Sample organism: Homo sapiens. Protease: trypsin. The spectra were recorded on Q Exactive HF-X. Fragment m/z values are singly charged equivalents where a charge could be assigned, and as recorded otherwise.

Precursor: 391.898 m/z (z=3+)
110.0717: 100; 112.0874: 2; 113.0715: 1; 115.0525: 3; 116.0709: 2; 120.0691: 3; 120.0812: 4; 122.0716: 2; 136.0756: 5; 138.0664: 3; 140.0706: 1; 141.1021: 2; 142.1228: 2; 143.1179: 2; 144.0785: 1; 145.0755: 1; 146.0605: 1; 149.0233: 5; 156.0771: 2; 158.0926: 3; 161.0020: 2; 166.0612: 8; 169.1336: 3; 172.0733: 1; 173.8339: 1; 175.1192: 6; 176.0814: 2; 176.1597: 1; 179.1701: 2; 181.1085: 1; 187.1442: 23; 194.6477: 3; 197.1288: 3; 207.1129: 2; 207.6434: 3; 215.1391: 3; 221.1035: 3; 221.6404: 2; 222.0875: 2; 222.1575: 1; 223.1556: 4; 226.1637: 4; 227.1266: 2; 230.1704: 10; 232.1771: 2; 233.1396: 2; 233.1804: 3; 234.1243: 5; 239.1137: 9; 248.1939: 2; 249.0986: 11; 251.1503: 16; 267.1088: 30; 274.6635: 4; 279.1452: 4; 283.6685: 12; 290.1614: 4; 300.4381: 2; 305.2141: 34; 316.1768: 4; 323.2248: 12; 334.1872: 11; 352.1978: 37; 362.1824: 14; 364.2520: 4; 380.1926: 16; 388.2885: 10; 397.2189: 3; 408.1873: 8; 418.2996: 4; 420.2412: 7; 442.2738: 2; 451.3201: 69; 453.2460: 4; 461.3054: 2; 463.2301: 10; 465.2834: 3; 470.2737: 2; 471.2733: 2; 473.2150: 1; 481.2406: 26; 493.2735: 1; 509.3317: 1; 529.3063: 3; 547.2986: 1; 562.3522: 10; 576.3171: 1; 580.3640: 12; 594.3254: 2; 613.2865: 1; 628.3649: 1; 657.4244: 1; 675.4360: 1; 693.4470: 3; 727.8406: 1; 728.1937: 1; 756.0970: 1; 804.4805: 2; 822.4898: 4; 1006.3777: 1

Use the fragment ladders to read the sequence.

The precursor at m/z 391.898, charge 3+, has a neutral mass of 1172.672 Da.

Start at 19.018 (water plus a proton) and follow the y series from the C-terminus:
y1 451.3201: +432.3023 = K(+304.21)
y2 580.3640: +129.0439 = E
y3 693.4470: +113.0830 = L/I
y4 822.4898: +129.0428 = E
Between the last y ion and the whole peptide (MH+): 351.19 = residues not identified by this step

For the b series, read from the N-terminus and start from a proton (1.007):
b2 215.1391: +214.1318 = a mass that would fit L/I + T
b3 352.1978: +137.0587 = H
b4 481.2406: +129.0428 = E
b5 594.3254: +113.0848 = L/I
Difference between MH+ less water and the last b ion: 561.34 = a mass that would fit E + K(+304.21)

The steps fix (214.1318 Da)HELEK(tmtpro), where a mass stands for residues that they leave open. Any L could be I.

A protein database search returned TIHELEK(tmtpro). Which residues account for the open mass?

214.1318 Da is TI, whose residues add up to 214.132.
The whole peptide comes to 1172.673 Da, against 1172.672 measured.

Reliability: 95%
Assigned peaks: [(110.07, "Imm-H"), (187.14, "a2"), (197.13, "b2-H2O"), (215.14, "b2"), (223.16, "IH-CO internal"), (226.16, "y1(2+)"), (239.11, "HE-CO internal"), (249.10, "HE-H2O internal"), (251.15, "IH internal"), (267.11, "HE internal"), (305.21, "tag ion"), (334.19, "b3-H2O"), (352.20, "b3"), (362.18, "IHE-H2O internal"), (380.19, "IHE internal"), (451.32, "y1"), (453.25, "a4"), (463.23, "b4-H2O"), (471.27, "y5-H2O(2+)"), (481.24, "b4"), (493.27, "IHEL internal"), (562.35, "y2-H2O"), (576.32, "b5-H2O"), (580.36, "y2"), (594.33, "b5"), (675.44, "y3-H2O"), (693.45, "y3"), (804.48, "y4-H2O"), (822.49, "y4")]